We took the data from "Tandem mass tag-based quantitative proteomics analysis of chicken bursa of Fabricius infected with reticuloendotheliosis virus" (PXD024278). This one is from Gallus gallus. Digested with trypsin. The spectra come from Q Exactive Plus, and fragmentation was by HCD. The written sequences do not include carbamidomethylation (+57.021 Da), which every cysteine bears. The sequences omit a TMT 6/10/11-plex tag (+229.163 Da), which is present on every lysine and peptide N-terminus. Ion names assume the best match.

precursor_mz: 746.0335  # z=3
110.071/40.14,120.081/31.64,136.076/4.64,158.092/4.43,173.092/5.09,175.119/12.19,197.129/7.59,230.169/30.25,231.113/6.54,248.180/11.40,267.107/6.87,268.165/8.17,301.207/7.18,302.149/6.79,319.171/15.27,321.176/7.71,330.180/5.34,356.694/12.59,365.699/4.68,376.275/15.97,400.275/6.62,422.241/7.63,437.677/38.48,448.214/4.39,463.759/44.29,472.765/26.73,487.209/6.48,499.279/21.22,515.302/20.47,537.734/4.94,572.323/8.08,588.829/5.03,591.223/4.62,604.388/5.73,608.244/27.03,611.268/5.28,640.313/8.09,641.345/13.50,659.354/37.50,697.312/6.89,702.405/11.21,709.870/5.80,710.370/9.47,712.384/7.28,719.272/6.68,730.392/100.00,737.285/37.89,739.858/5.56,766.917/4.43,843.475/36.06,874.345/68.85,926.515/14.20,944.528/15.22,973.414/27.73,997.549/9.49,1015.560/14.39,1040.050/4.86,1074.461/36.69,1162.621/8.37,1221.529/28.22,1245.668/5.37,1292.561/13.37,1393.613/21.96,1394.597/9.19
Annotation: 175.119: y1, 319.171: y3, 448.214: y4, 608.244: y5, 737.285: y6, 874.345: y7, 437.677: y7++, 973.414: y8, 487.209: y8++, 1074.461: y9, 537.734: y9++, 1221.529: y10, 611.268: y10++, 1292.561: y11, 1393.613: y12, 697.312: y12++, 301.207: b1, 400.275: b2, 515.302: b3, 572.323: b4, 659.354: b5, 730.392: b6, 843.475: b7, 944.528: b8, 1015.560: b9, 1162.621: b10, 158.092: y1-NH3, 302.149: y3-NH3, 591.223: y5-NH3, 719.272: y6-H2O, 641.345: b5-H2O, 712.384: b6-H2O, 926.515: b8-H2O, 997.549: b9-H2O, 1245.668: b11-H2O, 173.092: int. TA, 267.107: int. HE, 110.071: immonium H, 120.081: immonium F, 230.169: tag ion
Best hit: AVDGSAITAFTVHECEGSR (0.99)
Molecular formula: C91[13C]4H151N26[15N]O33S
Explained intensity: 76%
Cleavages seen: 17 of 18
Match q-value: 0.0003
Measured neutral mass: 2235.079 Da
Residues the ladder does not order: G17-S18